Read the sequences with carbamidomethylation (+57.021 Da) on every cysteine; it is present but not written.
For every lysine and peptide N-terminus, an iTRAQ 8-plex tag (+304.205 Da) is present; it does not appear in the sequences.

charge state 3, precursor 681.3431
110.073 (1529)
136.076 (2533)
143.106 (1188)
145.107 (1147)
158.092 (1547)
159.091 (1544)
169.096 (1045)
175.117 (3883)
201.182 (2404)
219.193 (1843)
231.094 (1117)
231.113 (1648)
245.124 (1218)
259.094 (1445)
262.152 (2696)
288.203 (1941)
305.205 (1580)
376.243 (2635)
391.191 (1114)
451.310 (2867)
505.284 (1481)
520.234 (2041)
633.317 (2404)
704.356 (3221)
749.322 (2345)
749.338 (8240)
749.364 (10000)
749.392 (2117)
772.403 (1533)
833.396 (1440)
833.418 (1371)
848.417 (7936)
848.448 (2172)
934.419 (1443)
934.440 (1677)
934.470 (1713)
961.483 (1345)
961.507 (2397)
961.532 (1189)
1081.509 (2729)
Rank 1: AEEDVLFTEALEESR, 99%
Modifications: only the fixed ones; Calculated mass: 2041.0158 Da; Precursor mass error: -4.1 ppm; Explained intensity: 52%; Bond coverage: 13 of 14; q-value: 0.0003; From protein: Gelsolin-like domain-containing protein (SVIL, A0ABI7ZHG3); Precursor neutral mass: 2041.007 Da; Stretches of unproven order: E3-D4
Fragment annotation:
110.073 (1529) <?>
136.076 (2533) <?>
143.106 (1188) <?>
145.107 (1147) <?>
158.092 (1547) <y1-NH3>
159.091 (1544) <?>
169.096 (1045) <?>
175.117 (3883) <y1>
201.182 (2404) <?>
219.193 (1843) <?>
231.094 (1117) <TE internal>
231.113 (1648) <?>
245.124 (1218) <y2-NH3>
259.094 (1445) <?>
262.152 (2696) <y2>
288.203 (1941) <?>
305.205 (1580) <?>
376.243 (2635) <b1>
391.191 (1114) <y3>
451.310 (2867) <?>
505.284 (1481) <b2>
520.234 (2041) <y4>
633.317 (2404) <y5>
704.356 (3221) <y6>
749.322 (2345) <?>
749.338 (8240) <?>
749.364 (10000) <b4>
749.392 (2117) <?>
772.403 (1533) <?>
833.396 (1440) <y7>
833.418 (1371) <?>
848.417 (7936) <b5>
848.448 (2172) <?>
934.419 (1443) <?>
934.440 (1677) <y8>
934.470 (1713) <?>
961.483 (1345) <?>
961.507 (2397) <b6>
961.532 (1189) <?>
1081.509 (2729) <y9>

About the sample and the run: The sample was taken from Felis catus. Recorded for this sample: time: 7 days post-infection. Protein cleavage by trypsin. The data come from TripleTOF 5600.